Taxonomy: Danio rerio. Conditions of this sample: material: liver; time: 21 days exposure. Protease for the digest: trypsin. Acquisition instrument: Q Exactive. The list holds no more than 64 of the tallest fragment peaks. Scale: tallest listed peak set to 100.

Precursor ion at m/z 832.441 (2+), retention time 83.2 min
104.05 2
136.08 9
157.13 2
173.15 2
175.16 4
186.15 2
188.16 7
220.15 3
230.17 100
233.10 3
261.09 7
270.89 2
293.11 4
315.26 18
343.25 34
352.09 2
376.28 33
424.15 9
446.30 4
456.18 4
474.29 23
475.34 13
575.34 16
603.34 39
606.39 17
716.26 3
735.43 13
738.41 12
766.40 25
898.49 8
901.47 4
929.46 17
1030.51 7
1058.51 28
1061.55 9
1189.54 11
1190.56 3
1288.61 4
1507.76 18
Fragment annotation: 376.28 is y1; 475.34 is y2; 606.39 is y3; 735.43 is y4; 898.49 is y5; 1061.55 is y6; 343.25 is b1; 474.29 is b2; 603.34 is b3; 766.40 is b4; 929.46 is b5; 1058.51 is b6; 1189.54 is b7; 1288.61 is b8; 315.26 is a1; 446.30 is a2; 575.34 is a3; 738.41 is a4; 901.47 is a5; 1030.51 is a6; 233.10 is internal ME-CO; 261.09 is internal ME; 293.11 is internal EY; 424.15 is internal MEY; 456.18 is internal EYY; 104.05 is imm(M); 136.08 is imm(Y); 230.17 is whole tag
Candidates, best first:
- [TMT6plex]-LMEYYEMVK[TMT6plex]: 99%
Monoisotopic mass: 1662.8767 Da | Protein match: Glutathione S-transferase rho (gstr, Q1L907) | Species: Danio rerio